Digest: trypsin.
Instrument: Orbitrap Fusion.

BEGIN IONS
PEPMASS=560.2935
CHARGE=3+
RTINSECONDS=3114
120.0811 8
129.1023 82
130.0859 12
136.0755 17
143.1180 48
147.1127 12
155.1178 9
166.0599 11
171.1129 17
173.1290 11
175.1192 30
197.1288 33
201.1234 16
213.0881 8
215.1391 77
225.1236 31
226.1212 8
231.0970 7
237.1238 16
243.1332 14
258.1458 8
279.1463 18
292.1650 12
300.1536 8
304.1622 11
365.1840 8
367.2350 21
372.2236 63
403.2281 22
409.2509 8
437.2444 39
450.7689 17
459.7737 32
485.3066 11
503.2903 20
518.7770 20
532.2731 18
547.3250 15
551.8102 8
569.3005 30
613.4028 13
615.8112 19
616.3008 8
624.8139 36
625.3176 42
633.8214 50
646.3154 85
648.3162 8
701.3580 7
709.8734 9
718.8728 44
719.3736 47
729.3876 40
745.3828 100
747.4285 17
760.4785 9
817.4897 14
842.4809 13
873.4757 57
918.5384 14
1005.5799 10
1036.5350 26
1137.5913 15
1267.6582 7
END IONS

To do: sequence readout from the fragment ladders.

From precursor m/z 560.2935 and charge 3+, the neutral mass comes to 1677.859 Da.

With water plus a proton (19.018) as the starting point, the y ladder from the C-terminus reads:
y1 175.1192: +156.1014 = R
y2 304.1622: +129.0430 = E
y3 403.2281: +99.0659 = V
y4 532.2731: +129.0450 = E
y5 646.3154: +114.0423 = N
y6 745.3828: +99.0674 = V
y7 873.4757: +128.0929 = K
y8 1036.5350: +163.0593 = Y
y9 1137.5913: +101.0563 = T
Last y ion to whole peptide (MH+): 541.27 = an unassigned stretch

From a start of one proton (1.007), the b ions read from the N-terminal end:
b2 243.1332: +242.1259 = a gap that could be E + L/I, or K + N
b3 300.1536: +57.0204 = G

Across the two ladders, b 300.1536 to the complement of y 1137.5913: 242.13 = a gap that could be E + L/I, or K + N

Result: <242.1259>G<242.13>TYKVNEVER, incomplete where a mass is shown.

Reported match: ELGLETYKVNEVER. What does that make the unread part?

EL accounts for the 242.1259 gap (calc. 242.127).
LE accounts for the 242.13 gap (calc. 242.127).
Calculated mass 1677.857 Da; observed 1677.859 Da.

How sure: secure
Assignments: 745.38: y6, 646.32: y5, 215.14: a2, 873.48: y7, 633.82: y10++, 143.12: internal-LG-CO, 719.37: y12++ isotope, 718.87: y12++, 625.32: b6-H2O, 437.24: y7++, 624.81: y10-H2O++, 225.12: b2-H2O, 175.12: y1, 569.30: y9++, 1036.54: y8, 403.23: y3, 518.78: y8++, 532.27: y4, 136.08: imm(Y), 171.11: internal-LG, 1137.59: y9, 243.13: b2, 292.17: internal-YK, 304.16: y2, 709.87: y12-H2O++, 213.09: internal-ET-H2O, 300.15: b3, 231.10: internal-ET